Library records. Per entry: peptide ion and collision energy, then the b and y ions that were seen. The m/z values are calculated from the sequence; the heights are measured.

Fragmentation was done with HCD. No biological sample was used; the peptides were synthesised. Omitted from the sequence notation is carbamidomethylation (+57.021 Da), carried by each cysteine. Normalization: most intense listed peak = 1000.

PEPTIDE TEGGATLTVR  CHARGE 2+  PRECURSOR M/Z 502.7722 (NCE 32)
```
175.119 50 [y1]
231.098 240 [b2]
274.187 20 [y2]
288.119 30 [b3]
375.235 70 [y3]
488.319 80 [y4]
589.367 140 [y5]
660.404 60 [y6]
717.425 100 [y7]
774.447 1000 [y8]
903.489 50 [y9]
```

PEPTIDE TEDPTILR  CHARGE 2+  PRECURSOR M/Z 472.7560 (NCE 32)
```
175.119 60 [y1]
231.098 230 [b2]
288.203 50 [y2]
300.197 120 [y5++]
346.124 90 [b3]
401.287 50 [y3]
502.335 110 [y4]
599.388 1000 [y5]
714.414 350 [y6]
843.457 50 [y7]
```

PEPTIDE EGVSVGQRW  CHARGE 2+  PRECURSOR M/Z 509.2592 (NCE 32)
```
187.071 210 [b2]
205.097 40 [y1]
286.140 40 [b3]
361.198 50 [y2]
373.172 20 [b4]
489.257 50 [y3]
546.278 1000 [y4]
645.347 320 [y5]
732.379 750 [y6]
831.447 50 [y7]
888.469 60 [y8]
```

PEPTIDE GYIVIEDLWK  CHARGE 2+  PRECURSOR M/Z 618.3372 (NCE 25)
```
147.113 70 [y1]
221.092 640 [b2]
333.192 140 [y2]
334.176 940 [b3]
402.219 20 [y6++]
433.245 290 [b4]
446.276 50 [y3]
451.753 30 [y7++]
508.295 140 [y8++]
546.329 50 [b5]
561.303 110 [y4]
690.346 360 [y5]
790.398 10 [b7]
803.430 990 [y6]
902.498 1000 [y7]
1015.582 230 [y8]
```

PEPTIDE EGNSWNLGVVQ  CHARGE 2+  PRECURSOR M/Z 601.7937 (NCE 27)
```
147.076 1000 [y1]
246.145 640 [y2]
345.213 10 [y3]
388.146 20 [b4]
402.235 100 [y4]
515.319 50 [y5]
629.362 30 [y6]
688.269 20 [b6]
801.353 60 [b7]
858.374 60 [b8]
957.442 170 [b9]
1056.511 80 [b10]
```

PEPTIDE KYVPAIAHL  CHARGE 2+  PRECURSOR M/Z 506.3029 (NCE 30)
```
269.161 370 [y2]
292.166 120 [b2]
311.190 40 [y6++]
340.198 180 [y3]
360.724 20 [y7++]
391.234 330 [b3]
440.756 100 [b8++]
453.282 60 [y4]
488.287 10 [b4]
524.319 40 [y5]
559.324 20 [b5]
621.372 1000 [y6]
672.408 40 [b6]
720.440 320 [y7]
743.445 190 [b7]
883.504 210 [y8]
```

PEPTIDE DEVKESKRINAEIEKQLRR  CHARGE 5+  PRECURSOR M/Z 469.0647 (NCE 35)
```
175.119 320 [y1]
222.656 10 [y3++]
245.077 450 [b2]
286.685 60 [y4++]
314.866 120 [y7+++]
331.220 20 [y2]
344.145 30 [b3]
350.732 520 [y5++]
357.880 10 [y8+++]
381.560 20 [y9+++]
415.254 860 [y6++]
424.230 20 [b11+++]
444.304 20 [y3]
457.269 10 [y11+++]
467.244 40 [b12+++]
471.796 1000 [y7++]
509.302 90 [y12+++]
536.317 180 [y8++]
543.301 20 [b9++]
552.001 60 [y13+++]
571.836 60 [y9++]
581.011 290 [y14+++]
600.323 60 [b10++]
601.283 40 [b5]
624.025 660 [y15+++]
628.857 30 [y10++]
635.841 80 [b11++]
666.724 220 [y16+++]
685.399 30 [y11++]
699.747 20 [y17+++]
700.362 90 [b12++]
```

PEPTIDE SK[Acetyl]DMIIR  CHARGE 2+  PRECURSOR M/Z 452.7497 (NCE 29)
```
175.119 120 [y1]
258.145 160 [b2]
288.203 90 [y2]
373.172 130 [b3]
401.287 90 [y3]
409.234 80 [y6++]
504.212 20 [b4]
532.328 270 [y4]
647.354 1000 [y5]
817.460 40 [y6]
```

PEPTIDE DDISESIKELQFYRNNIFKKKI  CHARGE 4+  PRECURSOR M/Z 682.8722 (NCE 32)
```
132.102 40 [y1]
231.061 610 [b2]
260.197 460 [y2]
332.231 10 [y5++]
344.145 150 [b3]
388.292 190 [y3]
431.177 80 [b4]
516.387 60 [y4]
571.338 20 [y13+++]
580.867 20 [y9++]
614.353 20 [y14+++]
657.051 110 [y15+++]
662.398 50 [y10++]
663.455 80 [y5]
694.746 60 [y16+++]
723.756 250 [y17+++]
735.933 110 [y11++]
766.770 170 [y18+++]
795.781 1000 [y19+++]
799.962 120 [y12++]
833.476 210 [y20+++]
856.504 110 [y13++]
866.462 10 [b21+++]
871.818 30 [y21+++]
921.025 140 [y14++]
976.971 30 [b16++]
985.073 150 [y15++]
1017.474 30 [b9]
1041.615 20 [y16++]
1085.131 50 [y17++]
```